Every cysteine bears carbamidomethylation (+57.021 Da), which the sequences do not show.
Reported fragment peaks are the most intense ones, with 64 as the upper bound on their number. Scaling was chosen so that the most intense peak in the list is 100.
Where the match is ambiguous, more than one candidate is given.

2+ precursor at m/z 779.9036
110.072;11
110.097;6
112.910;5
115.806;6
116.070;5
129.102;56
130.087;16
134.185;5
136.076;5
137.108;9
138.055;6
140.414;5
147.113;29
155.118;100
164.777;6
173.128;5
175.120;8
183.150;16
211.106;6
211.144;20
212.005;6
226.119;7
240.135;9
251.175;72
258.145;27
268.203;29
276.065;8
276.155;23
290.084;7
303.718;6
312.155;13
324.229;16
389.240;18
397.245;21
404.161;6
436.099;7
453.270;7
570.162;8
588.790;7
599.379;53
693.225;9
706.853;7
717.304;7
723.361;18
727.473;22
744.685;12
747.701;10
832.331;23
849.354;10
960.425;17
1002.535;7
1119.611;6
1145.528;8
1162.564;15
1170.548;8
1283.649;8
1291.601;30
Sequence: [Delta:H(2)C(2)]-LKECCDKPLLEK 0.90
Mods: an acetaldehyde adduct on the N-terminus; Monoisotopic mass: 1557.7895 Da; Precursor error: +2.0 ppm; Share of listed intensity explained: 65%; Bond coverage: 9 of 11; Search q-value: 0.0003; From protein: Albumin (ALB, P02769); Location: 298-309; Order taken from the database: L1-K2, P8-L9
Assignments: 251.175 b(2)-NH3, 129.102 y(1)-H2O, 599.379 y(5), 1291.601 y(10), 147.113 y(1), 268.203 b(2), 258.145 y(2)-H2O, 832.331 b(6), 276.155 y(2), 727.473 y(6), 397.245 b(3), 211.144 int(PL), 389.240 y(3), 960.425 b(7), 183.150 int(PL-CO), 130.087 y(1)-NH3, 324.229 int(PLL), 1162.564 y(9), 1145.528 y(9)-NH3, 276.065 int(CD), 1283.649 b(10), 1002.535 y(8), 717.304 b(5), 436.099 int(CCD), 290.084 int(EC), 453.270 int(PLLE), 706.853 b(11)++, 404.161 int(CDK)

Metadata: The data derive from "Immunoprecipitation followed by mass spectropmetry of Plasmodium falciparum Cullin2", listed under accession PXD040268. Sample species: Plasmodium falciparum 3D7. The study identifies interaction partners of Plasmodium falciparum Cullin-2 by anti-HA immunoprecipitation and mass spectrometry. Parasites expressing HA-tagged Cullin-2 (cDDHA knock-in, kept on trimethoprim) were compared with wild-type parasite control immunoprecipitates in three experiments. Experimental condition: material: asexual blood-stage parasites (saponin-isolated); genotype: PfCullin-2-cDDHA knock-in (HA-tagged); treatment: bait PfCullin-2-HA; extract: anti-HA immunoprecipitate. Cleaved with trypsin. Fragment spectra were generated by HCD and measured on Q Exactive HF.